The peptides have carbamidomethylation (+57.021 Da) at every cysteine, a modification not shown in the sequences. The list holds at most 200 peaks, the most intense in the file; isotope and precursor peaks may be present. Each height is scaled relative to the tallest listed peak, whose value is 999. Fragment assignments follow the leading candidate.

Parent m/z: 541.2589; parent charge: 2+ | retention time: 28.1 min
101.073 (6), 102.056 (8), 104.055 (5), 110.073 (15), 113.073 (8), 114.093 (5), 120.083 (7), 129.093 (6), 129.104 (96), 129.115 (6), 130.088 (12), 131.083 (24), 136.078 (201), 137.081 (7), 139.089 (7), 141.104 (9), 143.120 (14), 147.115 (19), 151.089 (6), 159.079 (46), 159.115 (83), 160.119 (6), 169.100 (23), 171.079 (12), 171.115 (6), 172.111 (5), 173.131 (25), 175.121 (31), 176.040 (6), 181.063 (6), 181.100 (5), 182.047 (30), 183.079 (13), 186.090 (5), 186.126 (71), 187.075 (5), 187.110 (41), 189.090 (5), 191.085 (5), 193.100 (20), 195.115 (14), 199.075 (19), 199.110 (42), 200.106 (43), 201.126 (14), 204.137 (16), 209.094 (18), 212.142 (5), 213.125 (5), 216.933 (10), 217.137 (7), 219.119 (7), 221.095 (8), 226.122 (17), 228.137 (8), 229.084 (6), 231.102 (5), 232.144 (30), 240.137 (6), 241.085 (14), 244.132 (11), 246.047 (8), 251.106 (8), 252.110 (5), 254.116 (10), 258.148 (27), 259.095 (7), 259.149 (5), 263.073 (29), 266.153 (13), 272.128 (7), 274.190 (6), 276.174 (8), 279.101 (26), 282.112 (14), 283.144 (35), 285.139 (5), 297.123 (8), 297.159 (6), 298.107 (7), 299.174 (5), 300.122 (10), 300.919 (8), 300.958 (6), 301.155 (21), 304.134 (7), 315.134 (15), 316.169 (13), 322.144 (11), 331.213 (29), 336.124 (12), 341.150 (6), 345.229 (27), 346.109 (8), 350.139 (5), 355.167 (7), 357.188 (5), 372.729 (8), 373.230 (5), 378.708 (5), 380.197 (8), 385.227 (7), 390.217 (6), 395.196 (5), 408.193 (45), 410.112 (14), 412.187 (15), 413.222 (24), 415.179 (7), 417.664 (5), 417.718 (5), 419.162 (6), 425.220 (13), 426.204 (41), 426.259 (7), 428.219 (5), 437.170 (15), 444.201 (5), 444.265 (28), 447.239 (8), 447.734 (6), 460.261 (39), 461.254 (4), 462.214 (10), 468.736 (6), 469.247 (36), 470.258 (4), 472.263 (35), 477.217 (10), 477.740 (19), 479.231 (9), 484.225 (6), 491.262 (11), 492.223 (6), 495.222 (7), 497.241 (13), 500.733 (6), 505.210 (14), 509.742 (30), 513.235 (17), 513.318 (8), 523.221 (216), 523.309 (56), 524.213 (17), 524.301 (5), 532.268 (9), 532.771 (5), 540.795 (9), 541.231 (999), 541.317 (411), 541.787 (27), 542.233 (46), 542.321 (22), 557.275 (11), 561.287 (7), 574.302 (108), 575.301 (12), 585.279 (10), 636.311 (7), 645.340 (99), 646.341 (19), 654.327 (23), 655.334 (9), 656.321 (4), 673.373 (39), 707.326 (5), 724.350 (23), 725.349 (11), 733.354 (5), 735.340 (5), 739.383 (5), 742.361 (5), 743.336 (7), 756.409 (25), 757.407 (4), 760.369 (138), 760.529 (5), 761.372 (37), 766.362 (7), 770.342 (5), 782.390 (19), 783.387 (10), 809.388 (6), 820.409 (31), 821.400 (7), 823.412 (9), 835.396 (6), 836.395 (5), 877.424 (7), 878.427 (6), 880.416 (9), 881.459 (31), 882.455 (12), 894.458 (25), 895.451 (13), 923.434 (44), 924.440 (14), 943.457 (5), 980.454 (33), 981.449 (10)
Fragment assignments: 136.078 is imm Y | 760.369 is y7 | 574.302 is y5 | 645.340 is y6 | 159.079 is b2 | 923.434 is y8 | 460.261 is y4 | 761.372 is y7 13C | 980.454 is y9 | 175.121 is y1 | 232.144 is y2 | 331.213 is y3 | 131.083 is a2 | 646.341 is y6 13C | 315.134 is internal ANE | 437.170 is b4 | 924.440 is y8 13C | 575.301 is y5 13C | 336.124 is internal GYD | 322.144 is b3 | 557.275 is y5-NH3 | 981.449 is y9 13C | 102.056 is imm E | 297.123 is internal ANE-H2O | 743.336 is y7-NH3 | 304.134 is b3-H2O | 137.081 is imm Y 13C | 419.162 is b4-H2O | 129.115 is imm R | 350.139 is internal YDA | 742.361 is y7-H2O
Proposed peptide: TGYDANEVGR, firm, 99%
Formula: C44H68N14O18 | Monoisotopic mass: 1080.4836 Da | Precursor error: +18.1 ppm | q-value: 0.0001 | Species: Carnobacterium maltaromaticum | Measured neutral mass: 1080.503 Da

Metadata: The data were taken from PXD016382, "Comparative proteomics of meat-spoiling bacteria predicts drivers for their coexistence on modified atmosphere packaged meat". Sample conditions: material: bacterial cells; medium: meat simulation medium; time: exponential growth phase. The peptides come from proteins digested with trypsin. Tandem mass spectra were obtained on Q Exactive HF-X by means of HCD fragmentation.